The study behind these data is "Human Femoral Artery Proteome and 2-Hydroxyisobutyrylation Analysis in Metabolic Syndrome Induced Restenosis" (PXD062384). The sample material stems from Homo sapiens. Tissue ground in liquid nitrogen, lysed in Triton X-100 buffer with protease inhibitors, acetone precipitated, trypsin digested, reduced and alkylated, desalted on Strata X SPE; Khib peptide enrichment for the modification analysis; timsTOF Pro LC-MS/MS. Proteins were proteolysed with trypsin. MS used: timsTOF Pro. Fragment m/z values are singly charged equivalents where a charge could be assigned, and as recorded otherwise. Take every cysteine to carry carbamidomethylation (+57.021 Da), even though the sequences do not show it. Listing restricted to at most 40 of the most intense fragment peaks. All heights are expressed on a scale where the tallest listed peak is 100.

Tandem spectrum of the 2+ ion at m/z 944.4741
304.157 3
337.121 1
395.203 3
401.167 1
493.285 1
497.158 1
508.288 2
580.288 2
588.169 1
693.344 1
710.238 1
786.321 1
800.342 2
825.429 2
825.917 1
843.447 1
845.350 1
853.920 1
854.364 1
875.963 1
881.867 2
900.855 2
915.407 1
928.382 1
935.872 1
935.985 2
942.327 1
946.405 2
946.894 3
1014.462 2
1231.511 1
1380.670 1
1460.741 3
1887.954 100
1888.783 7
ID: HTGVIPTHHQFITN[+0.9840]ER
Est. probability: 55%
Not ruled out: HTGVIPTHHQ[+0.9840]FITNER, 20%; other, 25%
Observed mass: 1886.934 Da
Fragment assignments under the best match:
304.157 3 y2
337.121 1 unknown
395.203 3 b4
401.167 1 unknown
493.285 1 unknown
497.158 1 unknown
508.288 2 b5
580.288 2 unknown
588.169 1 unknown
693.344 1 unknown
710.238 1 unknown
786.321 1 unknown
800.342 2 unknown
825.429 2 y14++
825.917 1 unknown
843.447 1 b8
845.350 1 unknown
853.920 1 unknown
854.364 1 unknown
875.963 1 y15++
881.867 2 unknown
900.855 2 unknown
915.407 1 unknown
928.382 1 unknown
935.872 1 unknown
935.985 2 unknown
942.327 1 unknown
946.405 2 unknown
946.894 3 unknown
1014.462 2 unknown
1231.511 1 unknown
1380.670 1 y11
1460.741 3 unknown
1887.954 100 p
1888.783 7 unknown